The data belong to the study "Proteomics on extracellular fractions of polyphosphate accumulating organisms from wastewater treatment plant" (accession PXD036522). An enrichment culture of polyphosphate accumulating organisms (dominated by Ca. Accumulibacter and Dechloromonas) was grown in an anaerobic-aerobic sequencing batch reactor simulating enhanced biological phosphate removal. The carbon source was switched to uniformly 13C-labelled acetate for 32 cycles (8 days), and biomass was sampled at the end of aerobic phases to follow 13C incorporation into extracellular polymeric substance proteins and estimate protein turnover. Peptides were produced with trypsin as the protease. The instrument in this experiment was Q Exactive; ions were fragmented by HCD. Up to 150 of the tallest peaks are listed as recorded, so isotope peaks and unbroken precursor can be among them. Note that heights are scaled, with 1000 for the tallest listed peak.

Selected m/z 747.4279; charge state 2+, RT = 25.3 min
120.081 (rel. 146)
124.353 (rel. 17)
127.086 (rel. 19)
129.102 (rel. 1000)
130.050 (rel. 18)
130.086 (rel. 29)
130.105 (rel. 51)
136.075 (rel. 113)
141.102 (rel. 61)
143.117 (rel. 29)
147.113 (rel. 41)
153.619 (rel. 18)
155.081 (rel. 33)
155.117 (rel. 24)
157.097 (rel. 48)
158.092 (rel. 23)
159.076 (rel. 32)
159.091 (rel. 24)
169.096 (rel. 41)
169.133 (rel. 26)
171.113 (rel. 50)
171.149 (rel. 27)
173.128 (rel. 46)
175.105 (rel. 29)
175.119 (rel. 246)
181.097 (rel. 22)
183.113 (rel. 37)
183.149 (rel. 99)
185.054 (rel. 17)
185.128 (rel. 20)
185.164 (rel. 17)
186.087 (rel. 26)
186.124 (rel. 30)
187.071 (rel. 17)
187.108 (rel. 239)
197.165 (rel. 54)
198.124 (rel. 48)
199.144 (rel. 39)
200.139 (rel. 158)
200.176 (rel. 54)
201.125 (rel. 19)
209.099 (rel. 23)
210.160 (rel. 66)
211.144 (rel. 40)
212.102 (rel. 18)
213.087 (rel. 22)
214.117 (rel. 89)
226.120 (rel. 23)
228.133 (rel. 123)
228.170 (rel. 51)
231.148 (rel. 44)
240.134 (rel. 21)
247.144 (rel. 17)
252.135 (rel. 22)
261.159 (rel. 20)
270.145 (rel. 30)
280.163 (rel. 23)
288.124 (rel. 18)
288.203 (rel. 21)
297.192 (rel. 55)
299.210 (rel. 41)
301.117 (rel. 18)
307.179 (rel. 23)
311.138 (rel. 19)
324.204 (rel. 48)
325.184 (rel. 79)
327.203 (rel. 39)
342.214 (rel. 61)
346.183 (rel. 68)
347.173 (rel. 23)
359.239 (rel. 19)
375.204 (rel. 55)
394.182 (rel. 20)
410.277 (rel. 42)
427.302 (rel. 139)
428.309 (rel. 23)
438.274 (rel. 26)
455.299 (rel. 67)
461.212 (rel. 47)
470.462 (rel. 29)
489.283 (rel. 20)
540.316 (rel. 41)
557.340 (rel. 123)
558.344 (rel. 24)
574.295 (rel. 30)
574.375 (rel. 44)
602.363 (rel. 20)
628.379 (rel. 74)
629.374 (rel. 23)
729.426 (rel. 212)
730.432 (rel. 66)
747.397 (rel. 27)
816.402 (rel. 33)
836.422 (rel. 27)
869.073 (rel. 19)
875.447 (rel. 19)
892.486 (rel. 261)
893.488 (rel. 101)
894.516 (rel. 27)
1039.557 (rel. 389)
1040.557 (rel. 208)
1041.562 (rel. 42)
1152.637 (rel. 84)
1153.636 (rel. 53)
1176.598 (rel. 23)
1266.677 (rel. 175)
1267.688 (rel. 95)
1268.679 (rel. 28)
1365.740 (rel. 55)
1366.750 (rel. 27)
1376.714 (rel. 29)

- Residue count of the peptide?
  The peptide has 13 residues.

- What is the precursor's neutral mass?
  Multiplying (m/z − 1.00728) by 2 gives a neutral mass of 1492.841 Da.

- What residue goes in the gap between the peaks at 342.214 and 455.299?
  Difference 113.085, in line with leucine or isoleucine (L/I) (residue mass 113.084).

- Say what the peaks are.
  - y1+, 175.119
- y2+, 288.203
- y3+, 359.239
- y5+, 557.340
- y6+, 628.379
- y7+, 729.426
- y8+, 892.486
- y9+, 1039.557
- y10+, 1152.637
- y11+, 1266.677
- y12+, 1365.740
- b2+, 228.170
- b3+, 342.214
- b4+, 455.299
- b5+, 602.363
- y1-NH3+, 158.092
- y5-NH3+, 540.316
- b2-H2O+, 210.160
- b2-NH3+, 211.144
- b3-H2O+, 324.204
- b3-NH3+, 325.184
- b4-NH3+, 438.274
- a2+, 200.176
- a4+, 427.302
- internal TAP-H2O, 252.135
- internal TAP, 270.145
- internal VNI, 327.203
- internal NIF, 375.204
- immonium F, 120.081
- immonium Y, 136.075
- a4+ 13C, 428.309
- y5+ 13C, 558.344
- y7+ 13C, 730.432
- y8+ 13C, 893.488
- y9+ 13C, 1040.557
- y9+ 13C2, 1041.562
- y10+ 13C, 1153.636
- y11+ 13C, 1267.688
- y12+ 13C, 1366.750

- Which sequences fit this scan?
  KVNIFYTAPTAIR
Estimated confidence: 99%

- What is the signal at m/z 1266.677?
  That peak, m/z 1266.677, is y11+: the last 11 residues (NIFYTAPTAIR), charge 1+.